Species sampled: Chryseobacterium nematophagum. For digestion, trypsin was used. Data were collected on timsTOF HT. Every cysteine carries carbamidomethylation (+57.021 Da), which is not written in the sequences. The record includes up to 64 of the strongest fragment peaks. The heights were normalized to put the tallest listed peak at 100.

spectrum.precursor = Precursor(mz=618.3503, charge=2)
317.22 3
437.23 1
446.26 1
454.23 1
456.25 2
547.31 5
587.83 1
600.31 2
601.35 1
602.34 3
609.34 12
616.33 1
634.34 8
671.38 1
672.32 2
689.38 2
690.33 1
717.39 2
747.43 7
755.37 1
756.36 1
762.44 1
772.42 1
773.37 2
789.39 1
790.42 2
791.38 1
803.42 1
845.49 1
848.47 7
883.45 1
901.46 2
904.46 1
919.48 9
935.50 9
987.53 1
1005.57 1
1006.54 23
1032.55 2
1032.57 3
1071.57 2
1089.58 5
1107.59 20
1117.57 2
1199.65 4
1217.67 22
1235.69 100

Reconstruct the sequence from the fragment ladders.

In neutral form, the 2+ precursor at m/z 618.3503 has a mass of 1234.686 Da.

y series read C-terminus first; origin at water plus a proton (19.018):
y? 317.22: +298.20 = a gap of unknown composition
y? 446.26: +129.04 = E
y? 547.31: +101.05 = T
y? 634.34: +87.03 = S
y? 747.43: +113.09 = L/I
y? 848.47: +101.04 = T
y? 935.50: +87.03 = S
y? 1006.54: +71.04 = A
y? 1107.59: +101.05 = T
What is left from the last y ion to MH+: 128.10 = K

b series (read from the N-terminus; start 1.007, a proton):
b? 602.34: +601.33 = a gap of unknown composition
b? 689.38: +87.04 = S
b? 790.42: +101.04 = T
b? 919.48: +129.06 = E
b? 1032.55: +113.07 = L/I
b? 1089.58: +57.03 = G
Step from the last b ion to MH+ less water: 128.10 = K

The matched peptide is KTASTLSTELGK, calculated mass 1234.677 Da. Telling L from I takes more than these masses.

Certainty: confident
Annotation:
1235.69 → precursor
1006.54 → y10
1107.59 → y11
609.34 → precursor-H2O²⁺
935.50 → y9
919.48 → b9
634.34 → y6
747.43 → y7
848.47 → y8
547.31 → y5
1089.58 → b11
317.22 → y3
602.34 → b6
1071.57 → b11-H2O
689.38 → b7
790.42 → b8
901.46 → b9-H2O
1032.55 → b10
772.42 → b8-H2O
671.38 → b7-H2O
616.33 → y6-H2O
446.26 → y4
762.44 → a8